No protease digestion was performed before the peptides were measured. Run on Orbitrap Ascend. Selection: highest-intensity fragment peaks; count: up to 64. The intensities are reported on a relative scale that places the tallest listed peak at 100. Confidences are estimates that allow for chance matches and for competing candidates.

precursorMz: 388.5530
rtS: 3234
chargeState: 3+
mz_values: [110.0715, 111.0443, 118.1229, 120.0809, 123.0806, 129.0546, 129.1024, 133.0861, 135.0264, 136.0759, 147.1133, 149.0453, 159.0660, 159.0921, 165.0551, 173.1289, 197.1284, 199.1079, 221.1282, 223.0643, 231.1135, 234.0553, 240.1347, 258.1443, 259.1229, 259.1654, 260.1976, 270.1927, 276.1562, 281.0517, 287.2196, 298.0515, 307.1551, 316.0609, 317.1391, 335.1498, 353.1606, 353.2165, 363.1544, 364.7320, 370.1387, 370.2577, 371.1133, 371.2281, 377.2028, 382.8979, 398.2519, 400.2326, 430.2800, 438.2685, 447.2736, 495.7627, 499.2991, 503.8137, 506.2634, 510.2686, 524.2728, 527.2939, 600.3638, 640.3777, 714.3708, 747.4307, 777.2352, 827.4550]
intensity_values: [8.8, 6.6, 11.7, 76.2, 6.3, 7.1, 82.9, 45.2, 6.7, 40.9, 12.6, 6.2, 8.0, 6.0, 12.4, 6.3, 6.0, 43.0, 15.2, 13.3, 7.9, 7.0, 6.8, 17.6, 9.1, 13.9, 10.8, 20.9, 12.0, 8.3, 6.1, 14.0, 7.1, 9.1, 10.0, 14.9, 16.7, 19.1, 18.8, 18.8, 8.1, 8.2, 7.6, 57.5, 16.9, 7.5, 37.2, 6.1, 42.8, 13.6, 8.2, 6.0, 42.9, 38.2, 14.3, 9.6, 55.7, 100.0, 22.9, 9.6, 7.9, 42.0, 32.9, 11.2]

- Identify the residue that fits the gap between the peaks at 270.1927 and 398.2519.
  Difference 128.0592, in line with glutamine (Q) (residue mass 128.0586).

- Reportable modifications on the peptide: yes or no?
  No.

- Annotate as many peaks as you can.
    120.0809 Imm-F
  129.1024 y1-H2O
  147.1133 y1
  258.1443 y2-H2O
  270.1927 b2
  276.1562 y2
  370.2577 a3
  377.2028 y3
  398.2519 b3
  495.7627 y8-NH3++
  499.2991 a4
  506.2634 y4-H2O
  510.2686 b4-NH3
  524.2728 y4
  527.2939 b4
  640.3777 b5

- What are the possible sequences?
  RLQEIFTEK - 99%

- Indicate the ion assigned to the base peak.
  The ion b4 gives the peak at m/z 527.2939; it corresponds to the first 4 residues (RLQE), charge 1+.